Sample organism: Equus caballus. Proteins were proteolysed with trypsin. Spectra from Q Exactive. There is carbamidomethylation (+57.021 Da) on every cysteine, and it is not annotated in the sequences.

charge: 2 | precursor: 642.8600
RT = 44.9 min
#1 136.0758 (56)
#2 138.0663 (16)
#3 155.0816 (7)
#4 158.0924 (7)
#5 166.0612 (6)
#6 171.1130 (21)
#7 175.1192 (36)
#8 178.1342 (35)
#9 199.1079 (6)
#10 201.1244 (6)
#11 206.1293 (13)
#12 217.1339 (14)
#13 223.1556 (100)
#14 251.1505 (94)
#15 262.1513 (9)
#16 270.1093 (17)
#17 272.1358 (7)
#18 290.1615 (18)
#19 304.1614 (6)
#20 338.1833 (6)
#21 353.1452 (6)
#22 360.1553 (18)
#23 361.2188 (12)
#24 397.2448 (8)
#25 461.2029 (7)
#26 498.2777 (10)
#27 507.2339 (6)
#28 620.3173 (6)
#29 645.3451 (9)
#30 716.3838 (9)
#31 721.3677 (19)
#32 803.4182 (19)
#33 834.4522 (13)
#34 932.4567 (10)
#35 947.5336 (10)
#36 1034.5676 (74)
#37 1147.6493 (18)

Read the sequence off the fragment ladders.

Neutral precursor mass: 1283.705 Da, from m/z 642.8600 at charge 2+.

y series, C-terminal residue first, counted from water plus a proton (19.018):
y1 175.1192: +156.1014 = R
y 507.2339: +332.1147 = a stretch of undetermined residues
y 620.3173: +113.0834 = L/I
y 721.3677: +101.0504 = T
y 834.4522: +113.0845 = L/I
y 947.5336: +113.0814 = L/I
y 1034.5676: +87.0340 = S
y 1147.6493: +113.0817 = L/I
MH+ - last y ion: 137.06 = H

In the b series, reading runs from the N-terminus and begins at a proton (1.007):
b2 251.1505: +250.1432 = a gap, perhaps H + L/I
b3 338.1833: +87.0328 = S

Combined: HLSLLTL[332.1147 Da]R. These steps give only the mass of each gap. L is written for L/I.

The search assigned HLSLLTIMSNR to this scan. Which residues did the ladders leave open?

332.1147: MSN, 332.115 by calculation
The peptide's calculated mass is 1283.702 Da.

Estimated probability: 0.99
Interpreted peaks:
* 223.1556 = a2
* 251.1505 = b2
* 1034.5676 = y9
* 175.1192 = y1
* 721.3677 = y6
* 1147.6493 = y10
* 834.4522 = y7
* 947.5336 = y8
* 272.1358 = y2-NH3
* 158.0924 = y1-NH3
* 338.1833 = b3
* 507.2339 = y4
* 620.3173 = y5
* 201.1244 = int(LS)